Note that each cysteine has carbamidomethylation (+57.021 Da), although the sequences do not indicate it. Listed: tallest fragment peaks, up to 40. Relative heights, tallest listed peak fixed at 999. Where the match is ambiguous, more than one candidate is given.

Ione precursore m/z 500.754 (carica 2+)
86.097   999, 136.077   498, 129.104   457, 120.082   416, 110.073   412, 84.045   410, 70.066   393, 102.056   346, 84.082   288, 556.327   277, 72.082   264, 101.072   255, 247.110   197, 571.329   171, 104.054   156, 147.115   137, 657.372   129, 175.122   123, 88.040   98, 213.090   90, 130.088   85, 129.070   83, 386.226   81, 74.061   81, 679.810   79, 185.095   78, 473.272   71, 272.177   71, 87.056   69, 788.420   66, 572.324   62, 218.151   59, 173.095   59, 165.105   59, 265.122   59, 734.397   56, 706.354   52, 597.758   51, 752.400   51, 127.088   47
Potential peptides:
1. DPMTPVNAR (confidence 75%)
Measured neutral mass: 999.493 Da
Annotated peaks: 70.066: P immonium | 72.082: V immonium | 74.061: T immonium | 87.056: N immonium | 88.040: a1 | 104.054: M immonium | 175.122: y1 | 185.095: a2 | 213.090: b2 | 556.327: y5 | 657.372: y6 | 788.420: y7

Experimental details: Taxonomy: Homo sapiens. The sample: strain: HK-2; material: cells. Digestion of the proteins employed trypsin. Data were collected with HCD fragmentation on Q Exactive.